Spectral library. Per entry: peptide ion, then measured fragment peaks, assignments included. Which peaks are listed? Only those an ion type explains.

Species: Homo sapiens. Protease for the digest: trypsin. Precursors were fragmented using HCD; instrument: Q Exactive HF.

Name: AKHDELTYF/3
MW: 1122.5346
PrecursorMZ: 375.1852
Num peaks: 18
84.082 50 imm(K-17)
86.097 235 imm(L/I)
102.056 20 imm(E)
110.072 55 imm(H)
120.081 999 imm(F)
136.076 688 imm(Y)
166.087 475 y1
200.140 69 b2
245.077 20 DE internal
253.094 59 HD internal
382.137 46 HDE internal
389.198 44 b7-18^2
398.203 34 b7^2
495.224 26 HDEL internal
581.268 33 b5
694.358 26 b6
777.388 52 b7-18
795.402 40 b7
Estimated confidence: secure

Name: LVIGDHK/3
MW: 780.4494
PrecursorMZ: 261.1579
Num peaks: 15
72.082 334 imm(V)
84.082 53 imm(K-17)
86.097 999 imm(L/I)
110.072 70 imm(H)
129.103 68 y1-18
130.088 22 y1-17
147.113 75 y1
185.166 235 a2
213.161 30 b2
266.162 44 y2-18
284.173 125 y2
310.116 71 GDH internal
438.211 53 y4-18
456.222 141 y4
569.307 34 y5
Estimated confidence: secure

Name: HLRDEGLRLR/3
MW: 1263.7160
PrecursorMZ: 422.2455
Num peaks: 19
110.072 536 imm(H)
175.119 264 y1
223.156 87 a2
251.150 75 b2
288.203 68 y2
307.709 431 y5^2
363.225 110 y6-18^2
372.231 999 y6^2
416.243 109 parent-18^3
416.571 988 parent-17^3
429.745 67 y7^2
489.270 77 b8^2
499.283 107 y8-17^2
505.248 82 b4-17
522.280 399 b4
555.824 290 y9-17^2
564.339 91 y9^2
597.379 116 y5-17
651.321 82 b5
Estimated confidence: secure

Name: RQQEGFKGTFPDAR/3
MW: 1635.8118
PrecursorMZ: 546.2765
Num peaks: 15
120.081 542 imm(F)
175.119 293 y1
246.156 999 y2
458.237 308 y4
466.244 93 b8^2
540.278 115 parent-18^3
542.270 109 b4
599.289 234 b5
605.303 155 y5
696.345 220 b12^2
706.345 137 y6
718.367 382 a6
746.359 582 b6
763.376 834 y7
874.465 117 b7
Estimated confidence: secure

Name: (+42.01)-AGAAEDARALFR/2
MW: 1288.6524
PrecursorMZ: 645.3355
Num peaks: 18
120.082 92 imm(F)
171.077 224 b2
175.120 505 y1
214.120 100 a3
242.114 338 b3
305.160 71 y2-17
313.150 109 b4
367.228 999 y6^2
424.742 150 y7^2
506.312 90 y4
636.333 126 parent-18^2
716.420 63 y6-17
831.456 154 y7-17
960.496 161 y8-17
968.479 71 b10
1031.533 160 y9-17
1087.551 69 a11
1115.550 148 b11
Estimated confidence: secure

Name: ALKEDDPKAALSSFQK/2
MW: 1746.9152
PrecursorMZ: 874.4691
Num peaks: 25
129.103 976 y1-18
147.113 99 y1
157.134 163 a2
257.163 117 y2-18
258.145 175 y2-17
275.172 122 y2
422.242 109 y3
424.258 103 b4-18
442.267 253 b4
488.200 294 KEDD internal
509.277 117 y4
557.294 136 b5
596.302 215 y5
672.321 682 b6
709.385 120 y6
780.426 155 y7
782.407 238 y14^2
851.456 168 y8
865.461 94 parent-18^2
865.963 130 parent-17^2
1076.614 999 y10
1191.647 128 y11
1306.675 154 y12
1435.704 138 y13
1473.768 93 b14
Estimated confidence: secure